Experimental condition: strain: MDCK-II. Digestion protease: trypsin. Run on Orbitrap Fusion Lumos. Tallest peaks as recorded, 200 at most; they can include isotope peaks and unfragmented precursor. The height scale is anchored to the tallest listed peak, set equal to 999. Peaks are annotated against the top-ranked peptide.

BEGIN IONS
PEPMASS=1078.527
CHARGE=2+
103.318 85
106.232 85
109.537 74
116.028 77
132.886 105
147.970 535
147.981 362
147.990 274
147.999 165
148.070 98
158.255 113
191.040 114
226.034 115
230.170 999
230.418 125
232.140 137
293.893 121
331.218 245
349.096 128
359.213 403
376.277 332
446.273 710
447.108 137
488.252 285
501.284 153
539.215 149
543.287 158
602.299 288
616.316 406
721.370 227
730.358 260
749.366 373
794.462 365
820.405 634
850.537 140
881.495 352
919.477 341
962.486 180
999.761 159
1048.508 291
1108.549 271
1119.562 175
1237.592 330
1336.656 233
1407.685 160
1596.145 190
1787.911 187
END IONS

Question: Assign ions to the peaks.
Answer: 232.140: y2+, 446.273: y4+, 1108.549: y10+, 1237.592: y11+, 1336.656: y12+, 1407.685: y13+, 359.213: b1+, 488.252: b2+, 602.299: b3+, 749.366: b4+, 820.405: b5+, 919.477: b6+, 1048.508: b7+, 1119.562: b8+, 543.287: y5-H2O+, 331.218: a1+, 721.370: a4+, 230.170: whole tag

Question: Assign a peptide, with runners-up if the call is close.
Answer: [TMT6plex]-EENFAVEAANYQDTIGR [firm]

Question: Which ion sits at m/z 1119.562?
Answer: Identity of m/z 1119.562: b8+ - the first 8 residues (EENFAVEA), charge 1+.

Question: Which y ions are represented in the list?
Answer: y2, y4, y10, y11, y12 and y13.

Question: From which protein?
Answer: Vimentin (VIM, A0A8C0N8E3), residues 348 to 364; number of other genes with the same peptide: 3.

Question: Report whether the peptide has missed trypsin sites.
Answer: The peptide contains none.